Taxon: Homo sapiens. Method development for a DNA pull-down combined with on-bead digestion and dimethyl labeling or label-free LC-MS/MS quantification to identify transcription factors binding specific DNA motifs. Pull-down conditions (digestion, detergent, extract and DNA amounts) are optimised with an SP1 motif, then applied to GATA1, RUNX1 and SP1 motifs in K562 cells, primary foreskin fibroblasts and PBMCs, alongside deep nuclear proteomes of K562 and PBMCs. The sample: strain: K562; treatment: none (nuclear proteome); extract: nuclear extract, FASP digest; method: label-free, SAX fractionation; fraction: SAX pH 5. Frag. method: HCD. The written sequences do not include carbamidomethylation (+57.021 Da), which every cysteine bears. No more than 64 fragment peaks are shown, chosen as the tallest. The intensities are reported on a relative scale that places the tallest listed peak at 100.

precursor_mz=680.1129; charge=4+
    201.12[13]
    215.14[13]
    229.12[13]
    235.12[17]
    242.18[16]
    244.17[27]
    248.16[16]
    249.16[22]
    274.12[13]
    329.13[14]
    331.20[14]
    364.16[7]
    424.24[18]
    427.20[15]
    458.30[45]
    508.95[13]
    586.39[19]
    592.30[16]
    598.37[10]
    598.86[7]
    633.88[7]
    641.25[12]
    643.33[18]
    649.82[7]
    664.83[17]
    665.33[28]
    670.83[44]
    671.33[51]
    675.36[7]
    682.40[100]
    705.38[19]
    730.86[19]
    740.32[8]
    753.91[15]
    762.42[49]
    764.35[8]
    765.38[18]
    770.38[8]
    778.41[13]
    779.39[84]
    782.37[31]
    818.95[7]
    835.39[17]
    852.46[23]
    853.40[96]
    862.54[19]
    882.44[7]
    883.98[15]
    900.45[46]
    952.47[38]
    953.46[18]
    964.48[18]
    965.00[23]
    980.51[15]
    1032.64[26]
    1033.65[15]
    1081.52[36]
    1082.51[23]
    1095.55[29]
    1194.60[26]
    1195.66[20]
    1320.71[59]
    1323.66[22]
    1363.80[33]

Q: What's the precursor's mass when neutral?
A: Result 2716.422 Da; calc: (m/z − 1.00728) × 4.

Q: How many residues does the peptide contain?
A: Residue count: 24.

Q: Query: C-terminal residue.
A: Lysine (K)

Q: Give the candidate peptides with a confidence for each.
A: IVHDTSEAVELCPAYGLYLKPITK
Conf.: near certain

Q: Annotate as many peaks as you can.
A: 201.12 int VE-CO | 215.14 int IT | 229.12 int VE | 242.18 int LK | 248.16 y2+ | 274.12 int LC | 329.13 int CPA | 427.20 b8++ | 458.30 y4+ | 586.39 y5+ | 598.37 y10++ | 633.88 y11++ | 665.33 int PAYGLY | 682.40 y12++ | 753.91 y13-NH3++ | 762.42 y13++ | 764.35 b7-H2O+ | 782.37 b7+ | 818.95 y14++ | 835.39 b8-H2O+ | 853.40 b8+ | 862.54 y7+ | 952.47 b9+ | 1032.64 y9+ | 1081.52 b10+ | 1194.60 b11+ | 1363.80 y12+

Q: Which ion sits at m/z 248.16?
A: m/z 248.16 is labelled y2+, which refers to the last 2 residues (TK), charge 1+.

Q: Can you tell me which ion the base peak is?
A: The m/z 682.40 peak is y12++, meaning the last 12 residues (PAYGLYLKPITK), charge 2+.